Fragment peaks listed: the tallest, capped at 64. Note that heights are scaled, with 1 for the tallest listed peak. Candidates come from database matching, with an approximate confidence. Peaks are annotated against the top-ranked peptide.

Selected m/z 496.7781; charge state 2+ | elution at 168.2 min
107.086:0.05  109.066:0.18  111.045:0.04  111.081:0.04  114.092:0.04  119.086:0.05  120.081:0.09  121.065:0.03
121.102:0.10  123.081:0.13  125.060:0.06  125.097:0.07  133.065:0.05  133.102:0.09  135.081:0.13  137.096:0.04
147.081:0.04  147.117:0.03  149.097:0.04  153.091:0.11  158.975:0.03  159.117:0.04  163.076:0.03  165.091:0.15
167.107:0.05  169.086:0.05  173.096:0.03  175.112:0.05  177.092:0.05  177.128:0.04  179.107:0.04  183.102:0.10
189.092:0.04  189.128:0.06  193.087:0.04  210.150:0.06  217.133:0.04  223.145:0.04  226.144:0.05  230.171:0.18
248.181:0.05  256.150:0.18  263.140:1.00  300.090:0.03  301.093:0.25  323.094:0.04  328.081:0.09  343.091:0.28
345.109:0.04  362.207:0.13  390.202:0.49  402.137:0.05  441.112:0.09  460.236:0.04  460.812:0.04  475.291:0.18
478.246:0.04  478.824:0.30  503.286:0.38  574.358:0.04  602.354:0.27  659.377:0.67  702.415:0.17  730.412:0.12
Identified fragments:
- Imm-F, 120.08
- tag ion, 230.17
- y2, 263.14
- a1, 362.21
- b1, 390.20
- a2, 475.29
- b2, 503.29
- a3, 574.36
- b3, 602.35
- b4, 659.38
- a5, 702.42
- b5, 730.41
Match: (tmt)-C(cam)LVGAPF
How sure: 90%
Formula: C43[13C]4H74N9[15N]O11S
Share of listed intensity explained: 49%
Cleavages seen: 5 of 6
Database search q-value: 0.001
Protein match: Myelin proteolipid protein (Plp1, P60202)
Observed mass: 991.542 Da
Termini: one end was not made by the enzyme
Order taken from the database: P6-F7

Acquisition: Species of origin: Mus musculus. Enzymatic digestion was performed using trypsin. Data acquired on Q Exactive HF.